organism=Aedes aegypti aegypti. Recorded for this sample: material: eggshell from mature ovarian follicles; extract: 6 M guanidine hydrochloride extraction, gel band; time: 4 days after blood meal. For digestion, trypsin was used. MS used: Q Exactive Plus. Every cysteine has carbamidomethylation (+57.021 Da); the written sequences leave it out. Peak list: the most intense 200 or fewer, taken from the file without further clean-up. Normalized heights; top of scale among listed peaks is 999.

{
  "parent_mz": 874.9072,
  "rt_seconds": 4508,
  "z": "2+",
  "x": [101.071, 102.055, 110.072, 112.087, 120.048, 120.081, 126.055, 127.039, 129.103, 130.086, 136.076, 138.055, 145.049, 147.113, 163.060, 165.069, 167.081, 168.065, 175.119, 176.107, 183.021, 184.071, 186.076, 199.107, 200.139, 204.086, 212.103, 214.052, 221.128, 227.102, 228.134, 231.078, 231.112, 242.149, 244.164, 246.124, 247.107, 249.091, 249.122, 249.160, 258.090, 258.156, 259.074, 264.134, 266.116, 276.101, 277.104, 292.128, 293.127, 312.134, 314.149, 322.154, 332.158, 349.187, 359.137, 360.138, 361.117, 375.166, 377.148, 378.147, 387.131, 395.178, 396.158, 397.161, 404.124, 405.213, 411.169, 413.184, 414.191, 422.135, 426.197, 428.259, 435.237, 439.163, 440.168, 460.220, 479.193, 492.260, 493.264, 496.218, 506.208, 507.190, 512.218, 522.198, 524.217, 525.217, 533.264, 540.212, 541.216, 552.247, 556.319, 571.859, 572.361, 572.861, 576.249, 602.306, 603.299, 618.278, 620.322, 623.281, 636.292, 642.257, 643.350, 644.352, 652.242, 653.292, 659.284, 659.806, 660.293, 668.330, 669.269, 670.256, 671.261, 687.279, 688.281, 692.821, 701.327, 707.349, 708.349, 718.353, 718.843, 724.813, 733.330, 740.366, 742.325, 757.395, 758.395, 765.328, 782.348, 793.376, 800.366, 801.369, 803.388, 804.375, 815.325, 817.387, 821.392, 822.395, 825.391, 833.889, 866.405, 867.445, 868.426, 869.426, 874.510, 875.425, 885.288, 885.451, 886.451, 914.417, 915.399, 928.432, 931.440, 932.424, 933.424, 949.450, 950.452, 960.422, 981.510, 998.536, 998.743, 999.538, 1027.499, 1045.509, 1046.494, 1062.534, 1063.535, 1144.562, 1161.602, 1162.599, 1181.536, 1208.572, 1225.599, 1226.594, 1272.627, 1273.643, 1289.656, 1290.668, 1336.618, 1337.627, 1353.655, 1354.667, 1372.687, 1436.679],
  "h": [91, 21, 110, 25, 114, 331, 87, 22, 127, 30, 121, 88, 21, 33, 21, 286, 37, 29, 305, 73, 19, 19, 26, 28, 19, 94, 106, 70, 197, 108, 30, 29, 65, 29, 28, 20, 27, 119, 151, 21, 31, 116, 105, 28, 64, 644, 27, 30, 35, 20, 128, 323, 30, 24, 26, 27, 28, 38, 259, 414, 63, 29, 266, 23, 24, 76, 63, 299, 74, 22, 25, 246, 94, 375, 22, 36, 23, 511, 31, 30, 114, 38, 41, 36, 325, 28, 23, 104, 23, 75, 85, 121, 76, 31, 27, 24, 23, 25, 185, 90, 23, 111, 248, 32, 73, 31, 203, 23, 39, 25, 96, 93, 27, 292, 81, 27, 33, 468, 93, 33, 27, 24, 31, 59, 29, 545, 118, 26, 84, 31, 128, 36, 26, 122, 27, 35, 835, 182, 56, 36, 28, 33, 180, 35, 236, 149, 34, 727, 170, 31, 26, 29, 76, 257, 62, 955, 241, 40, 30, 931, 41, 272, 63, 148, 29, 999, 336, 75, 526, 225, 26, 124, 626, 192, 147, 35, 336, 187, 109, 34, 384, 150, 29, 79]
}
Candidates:
1. FTM[Oxidation]QYLQNSQGIM[Oxidation]R - 99%
Elemental formula: C74H117N21O24S2
Calculated mass: 1747.8022 Da
Error: -1.3 ppm
Backbone bonds with an ion: 12 of 13
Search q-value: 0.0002
Measured neutral mass: 1747.800 Da
Assigned peaks:
- y1, 175.119
- y2, 322.154
- y3, 435.237
- y4, 492.260
- y5, 620.322
- y6, 707.349
- y7, 821.392
- y8, 949.450
- y9, 1062.534
- y10, 1225.599
- y11, 1353.655
- b2, 249.122
- b3, 396.158
- b4, 524.217
- b5, 687.279
- b6, 800.366
- y2-CH4SO, 258.156
- y4-CH4SO, 428.259
- y5-CH4SO, 556.319
- y6-CH4SO, 643.350
- y7-CH4SO, 757.395
- y7-H2O, 803.388
- y8-CH4SO, 885.451
- y8-H2O, 931.440
- y8-NH3, 932.424
- y9-CH4SO, 998.536
- y9-NH3, 1045.509
- y10-CH4SO, 1161.602
- y10-NH3, 1208.572
- y11-CH4SO, 1289.656
- y11-NH3, 1336.618
- y11-H2O 2+, 668.330
- b2-H2O, 231.112
- b3-CH4SO, 332.158
- b3-H2O, 378.147
- b4-CH4SO, 460.220
- b4-H2O, 506.208
- b4-NH3, 507.190
- b5-CH4SO, 623.281
- b5-H2O, 669.269
- b5-NH3, 670.256
- b6-H2O, 782.348
- a2, 221.128
- a4, 496.218
- a5, 659.284
- internal TM[Oxidation]-H2O, 231.078
- internal LQ, 242.149
- internal TM[Oxidation], 249.091
- internal QY-CO, 264.134
- internal M[Oxidation]Q, 276.101
- internal QY, 292.128
- internal TM[Oxidation]Q-H2O, 359.137
- internal TM[Oxidation]Q, 377.148
- internal QYL, 405.213
- internal M[Oxidation]QY, 439.163
- internal TM[Oxidation]QY, 540.212
- internal M[Oxidation]QYL, 552.247
- imm(Q), 101.071
- imm(R-NH3), 112.087
- imm(F), 120.081
- imm(Y), 136.076
- internal M[Oxidation]Q 13C, 277.104
- b3 13C, 397.161
- internal M[Oxidation]QY 13C, 440.168
- y4 13C, 493.264
- b4 13C, 525.217
- internal TM[Oxidation]QY 13C, 541.216
- y6-CH4SO 13C, 644.352
- a5 13C, 660.293
- b5-NH3 13C, 671.261
- b5 13C, 688.281
- y6 13C, 708.349
- y7-CH4SO 13C, 758.395
- b6 13C, 801.369
- y7 13C, 822.395
- y8-CH4SO 13C, 886.451
- y8-NH3 13C, 933.424
- y8 13C, 950.452
- y9-CH4SO 13C, 999.538
- y9 13C, 1063.535
- y10-CH4SO 13C, 1162.599
- y10 13C, 1226.594
- y11-CH4SO 13C, 1290.668
- y11-NH3 13C, 1337.627
- y11 13C, 1354.667